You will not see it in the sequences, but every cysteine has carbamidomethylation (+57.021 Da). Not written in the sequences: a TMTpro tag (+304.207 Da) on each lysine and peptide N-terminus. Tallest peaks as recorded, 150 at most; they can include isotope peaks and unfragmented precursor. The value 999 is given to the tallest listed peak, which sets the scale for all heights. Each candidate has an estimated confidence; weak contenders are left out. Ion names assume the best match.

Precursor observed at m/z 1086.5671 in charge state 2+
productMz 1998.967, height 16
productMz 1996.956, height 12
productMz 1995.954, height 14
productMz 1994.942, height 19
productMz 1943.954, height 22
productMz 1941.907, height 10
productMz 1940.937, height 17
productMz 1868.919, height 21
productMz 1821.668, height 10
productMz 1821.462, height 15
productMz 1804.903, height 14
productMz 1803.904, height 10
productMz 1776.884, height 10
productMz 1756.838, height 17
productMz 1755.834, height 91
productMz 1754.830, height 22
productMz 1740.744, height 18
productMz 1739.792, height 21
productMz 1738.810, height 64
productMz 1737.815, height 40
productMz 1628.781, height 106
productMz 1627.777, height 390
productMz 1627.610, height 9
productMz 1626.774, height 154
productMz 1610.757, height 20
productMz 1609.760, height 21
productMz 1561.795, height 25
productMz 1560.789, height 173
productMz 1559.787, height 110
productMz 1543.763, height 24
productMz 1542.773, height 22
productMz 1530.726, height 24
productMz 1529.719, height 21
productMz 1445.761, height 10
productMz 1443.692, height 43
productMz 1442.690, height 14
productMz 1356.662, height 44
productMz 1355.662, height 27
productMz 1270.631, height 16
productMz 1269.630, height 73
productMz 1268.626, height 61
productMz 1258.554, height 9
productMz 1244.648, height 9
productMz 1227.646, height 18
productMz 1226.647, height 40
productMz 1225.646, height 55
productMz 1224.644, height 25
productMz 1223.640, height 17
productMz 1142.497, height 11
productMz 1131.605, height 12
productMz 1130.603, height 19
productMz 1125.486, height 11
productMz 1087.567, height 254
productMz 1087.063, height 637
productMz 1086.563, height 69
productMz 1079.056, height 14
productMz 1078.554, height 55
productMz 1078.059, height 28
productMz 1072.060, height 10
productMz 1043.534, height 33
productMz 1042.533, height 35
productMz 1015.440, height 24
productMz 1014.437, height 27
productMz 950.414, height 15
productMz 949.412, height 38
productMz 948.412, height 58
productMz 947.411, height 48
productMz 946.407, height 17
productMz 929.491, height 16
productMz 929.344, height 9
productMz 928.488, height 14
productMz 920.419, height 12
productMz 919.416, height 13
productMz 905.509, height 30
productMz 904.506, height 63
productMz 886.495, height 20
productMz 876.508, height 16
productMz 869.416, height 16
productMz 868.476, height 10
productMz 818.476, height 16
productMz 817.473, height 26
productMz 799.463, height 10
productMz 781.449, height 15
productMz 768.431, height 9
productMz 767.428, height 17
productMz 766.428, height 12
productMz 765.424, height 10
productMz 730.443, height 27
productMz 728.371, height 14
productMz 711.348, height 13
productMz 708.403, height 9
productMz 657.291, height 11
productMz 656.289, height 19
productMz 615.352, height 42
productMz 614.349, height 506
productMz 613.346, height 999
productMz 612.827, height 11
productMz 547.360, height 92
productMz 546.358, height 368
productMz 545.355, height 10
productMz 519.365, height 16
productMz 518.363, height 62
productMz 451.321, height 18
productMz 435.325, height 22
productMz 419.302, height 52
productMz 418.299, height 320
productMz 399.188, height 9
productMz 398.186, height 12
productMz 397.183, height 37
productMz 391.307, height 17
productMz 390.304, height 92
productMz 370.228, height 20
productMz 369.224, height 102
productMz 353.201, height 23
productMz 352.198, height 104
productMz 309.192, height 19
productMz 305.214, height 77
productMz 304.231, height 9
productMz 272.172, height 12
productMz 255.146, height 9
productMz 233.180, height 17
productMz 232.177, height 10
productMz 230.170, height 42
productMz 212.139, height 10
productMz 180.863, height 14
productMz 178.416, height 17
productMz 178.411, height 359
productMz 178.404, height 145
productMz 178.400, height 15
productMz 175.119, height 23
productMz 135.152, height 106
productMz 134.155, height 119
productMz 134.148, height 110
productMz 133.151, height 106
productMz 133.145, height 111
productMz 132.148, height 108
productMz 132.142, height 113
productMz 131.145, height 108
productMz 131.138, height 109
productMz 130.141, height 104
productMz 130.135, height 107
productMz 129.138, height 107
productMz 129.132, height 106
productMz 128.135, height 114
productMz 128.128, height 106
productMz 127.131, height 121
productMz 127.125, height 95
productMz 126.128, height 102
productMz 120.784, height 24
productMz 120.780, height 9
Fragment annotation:
126.13: reporter ion
127.13: reporter ion
127.13: reporter ion
128.13: reporter ion
128.14: reporter ion
129.13: reporter ion
129.14: reporter ion
130.14: reporter ion
130.14: reporter ion
131.14: reporter ion
131.15: reporter ion
132.14: reporter ion
132.15: reporter ion
133.15: reporter ion
133.15: reporter ion
134.15: reporter ion
134.16: reporter ion
135.15: reporter ion
175.12: y1
255.15: y2-NH3
272.17: y2
305.21: cleaved tag
352.20: y3-NH3
353.20: y3-NH3+i
369.22: y3
370.23: y3+i
390.30: a1
391.31: a1+i
418.30: b1
419.30: b1+i
518.36: a2
519.37: a2+i
546.36: b2
547.36: b2+i
613.35: y5
614.35: y5+i
615.35: y5+2i
656.29: int(PENSLD)
657.29: int(PENSLD)+i
711.35: y6-NH3
728.37: y6
730.44: b4
799.46: b5-H2O
817.47: b5
818.48: b5+i
869.42: y16-NH3(2+)
876.51: a6
886.50: b6-H2O
904.51: b6
905.51: b6+i
928.49: y8
929.49: y8+i
1042.53: y9
1043.53: y9+i
1078.06: precursor-NH3(2+)
1078.55: precursor-NH3(2+)+i
1079.06: precursor-NH3(2+)+2i
1086.56: precursor(2+)
1130.60: b8
1131.61: b8+i
1244.65: b9
1268.63: y11
1269.63: y11+i
1270.63: y11+2i
1355.66: y12
1356.66: y12+i
1442.69: y13
1529.72: y14
1530.73: y14+i
1542.77: b12-NH3
1543.76: b12-NH3+i
1559.79: b12
1560.79: b12+i
1561.80: b12+2i
1609.76: y15-NH3
1610.76: y15-NH3+i
1626.77: y15
1737.82: y16-NH3
1738.81: y16-NH3+i
1754.83: y16
1803.90: b14
1804.90: b14+i
Best hit: LQPSSSPENSLDPFPPR
Chance of being right: 0.99
Calculated mass: 2171.1183 Da; Matched intensity: 67%; Observed mass: 2171.120 Da

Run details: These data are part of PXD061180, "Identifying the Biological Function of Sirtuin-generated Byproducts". Taxonomy: Homo sapiens. Digestion protease: trypsin. Fragmentation was carried out by HCD, with Orbitrap Fusion Lumos as the instrument.